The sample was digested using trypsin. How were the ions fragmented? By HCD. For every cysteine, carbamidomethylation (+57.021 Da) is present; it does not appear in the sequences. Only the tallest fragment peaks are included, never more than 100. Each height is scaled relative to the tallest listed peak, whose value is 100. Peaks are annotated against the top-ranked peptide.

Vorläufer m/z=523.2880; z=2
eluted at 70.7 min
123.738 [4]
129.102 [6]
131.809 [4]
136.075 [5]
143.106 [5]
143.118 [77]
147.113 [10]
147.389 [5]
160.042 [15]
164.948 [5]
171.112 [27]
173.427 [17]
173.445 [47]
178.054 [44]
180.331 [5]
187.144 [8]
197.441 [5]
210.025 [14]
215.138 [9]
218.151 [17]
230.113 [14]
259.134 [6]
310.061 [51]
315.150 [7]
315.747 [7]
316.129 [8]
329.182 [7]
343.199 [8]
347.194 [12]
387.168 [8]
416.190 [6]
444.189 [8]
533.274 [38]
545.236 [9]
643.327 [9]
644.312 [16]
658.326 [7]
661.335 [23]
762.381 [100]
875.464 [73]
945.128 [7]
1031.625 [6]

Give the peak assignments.
y(1) 147.113; y(2) 218.151; y(3) 347.194; y(4) 533.274; y(5) 661.335; y(6) 762.381; y(7) 875.464; b(2) 171.112; y(1)-18 129.102; y(3)-18 329.182; y(5)-18 643.327; y(5)-17 644.312; a(2) 143.118; int(IT-28) 187.144; int(IT) 215.138; int(TQ) 230.113; int(WE) 316.129; int(ITQ) 343.199; int(WEA) 387.168; int(QWE) 444.189; int(TQWE) 545.236

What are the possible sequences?
AVITQWEAK, 0.99

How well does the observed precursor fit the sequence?
Error +1.0 ppm vs. calculated m/z 523.2875.